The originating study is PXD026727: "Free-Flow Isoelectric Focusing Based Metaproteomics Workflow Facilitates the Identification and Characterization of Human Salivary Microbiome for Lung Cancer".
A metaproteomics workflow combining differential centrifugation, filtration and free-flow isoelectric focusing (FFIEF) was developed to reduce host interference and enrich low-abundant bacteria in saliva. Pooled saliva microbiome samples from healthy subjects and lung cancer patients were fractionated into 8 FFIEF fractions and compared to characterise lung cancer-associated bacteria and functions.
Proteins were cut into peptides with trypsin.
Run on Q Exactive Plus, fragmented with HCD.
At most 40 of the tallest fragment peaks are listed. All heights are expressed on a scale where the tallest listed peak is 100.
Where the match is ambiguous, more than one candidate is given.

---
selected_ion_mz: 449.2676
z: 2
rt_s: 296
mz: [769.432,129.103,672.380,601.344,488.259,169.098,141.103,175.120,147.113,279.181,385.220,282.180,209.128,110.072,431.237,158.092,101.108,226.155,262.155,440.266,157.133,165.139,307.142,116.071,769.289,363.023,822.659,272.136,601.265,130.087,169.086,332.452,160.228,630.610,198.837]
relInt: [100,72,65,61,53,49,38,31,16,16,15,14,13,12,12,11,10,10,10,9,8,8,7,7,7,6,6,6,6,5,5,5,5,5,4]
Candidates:
1. KPALGAANR (confident)
Mods: none; Elemental formula: C38H68N14O11; Calculated monoisotopic mass: 896.5192 Da; Share of listed intensity explained: 73%; Bond coverage: 6 of 8; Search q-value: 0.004; Measured neutral mass: 896.521 Da; Residues whose order the peaks leave open: A6-N8
Peaks accounted for:
175.120 → y1
431.237 → y4
488.259 → y5
601.344 → y6
672.380 → y7
769.432 → y8
385.220 → y8^2
226.155 → b2
158.092 → y1-NH3
272.136 → y2-NH3
209.128 → b2-NH3
279.181 → b3-H2O
101.108 → a1
440.266 → precursor-H2O^2
141.103 → int PA-CO
169.098 → int PA
282.180 → int PAL